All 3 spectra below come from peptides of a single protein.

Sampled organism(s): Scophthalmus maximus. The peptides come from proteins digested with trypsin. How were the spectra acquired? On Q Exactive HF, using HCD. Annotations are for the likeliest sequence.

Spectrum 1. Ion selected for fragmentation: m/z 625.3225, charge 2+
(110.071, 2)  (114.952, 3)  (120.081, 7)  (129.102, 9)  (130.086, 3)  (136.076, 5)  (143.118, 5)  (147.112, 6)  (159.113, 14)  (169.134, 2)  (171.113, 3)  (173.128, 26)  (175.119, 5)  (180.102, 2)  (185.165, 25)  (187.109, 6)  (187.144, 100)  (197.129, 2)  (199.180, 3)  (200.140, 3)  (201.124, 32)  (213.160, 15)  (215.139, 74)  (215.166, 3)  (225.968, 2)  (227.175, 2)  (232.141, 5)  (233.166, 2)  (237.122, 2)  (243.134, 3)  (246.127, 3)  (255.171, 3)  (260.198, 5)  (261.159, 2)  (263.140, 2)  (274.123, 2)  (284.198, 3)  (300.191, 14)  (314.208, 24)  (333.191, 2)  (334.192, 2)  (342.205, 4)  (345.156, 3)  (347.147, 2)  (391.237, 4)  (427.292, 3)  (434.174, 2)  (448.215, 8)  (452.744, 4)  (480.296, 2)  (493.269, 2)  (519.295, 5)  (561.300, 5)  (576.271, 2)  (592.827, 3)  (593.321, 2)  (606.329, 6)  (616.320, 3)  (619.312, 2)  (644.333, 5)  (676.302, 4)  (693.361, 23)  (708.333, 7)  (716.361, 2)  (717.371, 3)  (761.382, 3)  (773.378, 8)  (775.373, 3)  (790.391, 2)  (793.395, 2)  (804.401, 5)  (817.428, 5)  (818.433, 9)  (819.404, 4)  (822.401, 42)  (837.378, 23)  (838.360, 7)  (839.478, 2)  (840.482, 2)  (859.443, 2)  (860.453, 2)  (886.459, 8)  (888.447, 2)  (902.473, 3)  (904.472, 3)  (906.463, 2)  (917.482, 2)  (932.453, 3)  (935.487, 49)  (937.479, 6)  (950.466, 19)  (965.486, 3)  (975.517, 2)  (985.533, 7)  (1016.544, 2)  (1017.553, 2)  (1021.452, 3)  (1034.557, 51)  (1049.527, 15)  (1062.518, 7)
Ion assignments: a2 at 173.128, y1 at 175.119, b2 at 201.124, y2 at 232.141, b3 at 300.191, y4 at 448.215, y5 at 561.300, p-H2O(2+) at 616.320, y6-CH4SO at 644.333, y6 at 708.333, y7-CH4SO at 773.378, y7 at 837.378, y8-CH4SO at 886.459, y8-H2O at 932.453, y8 at 950.466, y9-CH4SO at 985.533, y9 at 1049.527
Best candidate: SIVIEM[+15.9949]LSEGR (0.90)

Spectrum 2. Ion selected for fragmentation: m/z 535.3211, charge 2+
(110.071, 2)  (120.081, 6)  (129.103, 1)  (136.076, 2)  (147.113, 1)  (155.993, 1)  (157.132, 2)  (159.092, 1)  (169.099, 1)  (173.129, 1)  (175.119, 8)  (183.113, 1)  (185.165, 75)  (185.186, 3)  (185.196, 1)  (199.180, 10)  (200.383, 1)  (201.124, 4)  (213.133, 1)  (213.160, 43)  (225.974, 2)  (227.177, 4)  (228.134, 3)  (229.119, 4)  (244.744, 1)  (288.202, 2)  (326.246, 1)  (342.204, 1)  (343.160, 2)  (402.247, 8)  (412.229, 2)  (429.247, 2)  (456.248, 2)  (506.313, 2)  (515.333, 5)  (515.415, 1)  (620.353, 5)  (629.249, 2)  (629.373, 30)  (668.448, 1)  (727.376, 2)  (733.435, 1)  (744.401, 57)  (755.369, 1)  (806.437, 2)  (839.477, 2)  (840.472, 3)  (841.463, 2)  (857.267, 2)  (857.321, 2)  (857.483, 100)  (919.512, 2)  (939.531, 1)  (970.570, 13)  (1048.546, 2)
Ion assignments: y1 at 175.119, a2 at 185.165, LL-CO internal at 199.180, LD-CO internal at 201.124, b2 at 213.160, LL internal at 227.177, NL internal at 228.134, LD internal at 229.119, y2 at 288.202, b3 at 326.246, LLD internal at 342.204, LDN internal at 343.160, y3 at 402.247, y7(2+) at 429.247, LLDN internal at 456.248, y4 at 515.333, y5 at 629.373, y6-NH3 at 727.376, y6 at 744.401, y7-H2O at 839.477, y7 at 857.483, y8 at 970.570
Best candidate: VLLDNLNIR (0.99)

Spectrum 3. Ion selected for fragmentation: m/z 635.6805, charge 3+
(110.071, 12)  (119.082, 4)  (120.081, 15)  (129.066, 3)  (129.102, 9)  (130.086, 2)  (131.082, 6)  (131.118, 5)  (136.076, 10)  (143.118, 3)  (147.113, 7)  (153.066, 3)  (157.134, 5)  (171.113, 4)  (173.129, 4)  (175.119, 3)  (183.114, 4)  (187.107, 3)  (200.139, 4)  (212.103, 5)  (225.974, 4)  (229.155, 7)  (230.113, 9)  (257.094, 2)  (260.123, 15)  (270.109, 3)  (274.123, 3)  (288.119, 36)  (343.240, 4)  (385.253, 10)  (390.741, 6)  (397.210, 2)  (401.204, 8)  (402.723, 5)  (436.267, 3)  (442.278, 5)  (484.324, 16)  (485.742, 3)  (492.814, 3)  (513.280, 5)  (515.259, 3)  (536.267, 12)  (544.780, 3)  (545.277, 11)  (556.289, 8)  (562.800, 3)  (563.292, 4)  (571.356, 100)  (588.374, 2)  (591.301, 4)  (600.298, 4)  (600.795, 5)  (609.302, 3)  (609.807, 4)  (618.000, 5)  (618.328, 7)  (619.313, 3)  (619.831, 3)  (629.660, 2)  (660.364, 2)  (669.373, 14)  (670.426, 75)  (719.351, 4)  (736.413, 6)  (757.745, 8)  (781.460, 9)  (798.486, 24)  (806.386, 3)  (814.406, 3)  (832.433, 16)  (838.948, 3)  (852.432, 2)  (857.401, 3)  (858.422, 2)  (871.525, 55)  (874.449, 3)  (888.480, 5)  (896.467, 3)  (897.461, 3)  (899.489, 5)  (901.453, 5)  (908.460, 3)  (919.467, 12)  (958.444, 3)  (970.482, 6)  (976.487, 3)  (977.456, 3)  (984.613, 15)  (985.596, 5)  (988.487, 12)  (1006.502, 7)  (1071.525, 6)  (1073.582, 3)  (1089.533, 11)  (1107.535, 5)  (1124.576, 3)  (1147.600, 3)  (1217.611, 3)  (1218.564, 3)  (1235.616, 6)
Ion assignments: imm(H) at 110.071, imm(F) at 120.081, imm(Y) at 136.076, a2 at 143.118, b2 at 171.113, VS internal at 187.107, TQ-H2O internal at 212.103, y2 at 229.155, TQ internal at 230.113, y3 at 385.253, y7-H2O(2+) at 390.741, VSVR internal at 442.278, y4 at 484.324, THLY internal at 515.259, b10-H2O(2+) at 545.277, b5 at 556.289, y5 at 571.356, b11-H2O(2+) at 609.302, b11-H2O(2+) 13C at 609.807, b6 at 669.373, y6 at 670.426, y7-NH3 at 781.460, y7 at 798.486, b7 at 832.433, b15(2+) at 838.948, y16(2+) at 896.467, b8-H2O at 901.453, b8 at 919.467, b9-H2O at 988.487, b9 at 1006.502, y10 at 1073.582, b10-H2O at 1089.533, b10 at 1107.535, b11-H2O at 1217.611, b11-NH3 at 1218.564, b11 at 1235.616
Best candidate: LGFTHLYSSTQVSVRPL (0.99)

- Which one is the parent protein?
  Dolichyl-diphosphooligosaccharide--protein glycosyltransferase 48 kDa subunit (ddost, A0A2U9BYS6).

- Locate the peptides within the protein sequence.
  VLLDNLNIR (59-67), SIVIEMLSEGR (344-354), LGFTHLYSSTQVSVRPL (407-423).

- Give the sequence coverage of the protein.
  They cover 37 of 466 residues (8%).